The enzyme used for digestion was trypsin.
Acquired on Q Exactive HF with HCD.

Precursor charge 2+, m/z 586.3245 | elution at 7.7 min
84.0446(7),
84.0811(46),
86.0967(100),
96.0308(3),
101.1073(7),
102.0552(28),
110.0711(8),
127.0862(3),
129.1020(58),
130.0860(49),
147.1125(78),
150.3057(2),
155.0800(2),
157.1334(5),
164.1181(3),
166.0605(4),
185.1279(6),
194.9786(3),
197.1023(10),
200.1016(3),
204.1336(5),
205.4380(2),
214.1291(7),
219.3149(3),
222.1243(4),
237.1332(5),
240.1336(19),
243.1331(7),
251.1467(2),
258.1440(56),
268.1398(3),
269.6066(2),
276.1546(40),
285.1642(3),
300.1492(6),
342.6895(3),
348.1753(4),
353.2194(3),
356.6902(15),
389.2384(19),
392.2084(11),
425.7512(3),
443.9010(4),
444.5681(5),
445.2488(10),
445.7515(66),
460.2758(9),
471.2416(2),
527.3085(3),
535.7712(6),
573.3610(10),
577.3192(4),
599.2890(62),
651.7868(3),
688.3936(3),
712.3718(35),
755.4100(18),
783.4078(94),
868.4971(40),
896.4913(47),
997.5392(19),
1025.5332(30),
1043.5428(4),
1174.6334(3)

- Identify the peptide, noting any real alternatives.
  GRAQADLALEK, 0.99

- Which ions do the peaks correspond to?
  imm(E-H2O) 84.0446
imm(K-NH3) 84.0811
imm(L/I) 86.0967
imm(K) 101.1073
imm(E) 102.0552
y1-H2O 129.1020
y1-NH3 130.0860
y1 147.1125
internal-LA-CO 157.1334
internal-LA 185.1279
b2-NH3 197.1023
internal-AQ 200.1016
b2 214.1291
internal-LE 243.1331
y2-H2O 258.1440
b3-NH3 268.1398
y2 276.1546
b3 285.1642
b6^2+ 300.1492
b7-NH3^2+ 348.1753
b7^2+ 356.6902
y3 389.2384
b8^2+ 392.2084
y4 460.2758
y5 573.3610
prec-H2O^2+ 577.3192
b6 599.2890
b7 712.3718
a8 755.4100
b8 783.4078
a9 868.4971
b9 896.4913
a10 997.5392
b10 1025.5332

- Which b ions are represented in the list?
  b2, b3, b6, b7, b8, b9 and b10.

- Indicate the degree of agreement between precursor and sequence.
  A theoretical m/z of 586.3251 puts the error at -1.1 ppm.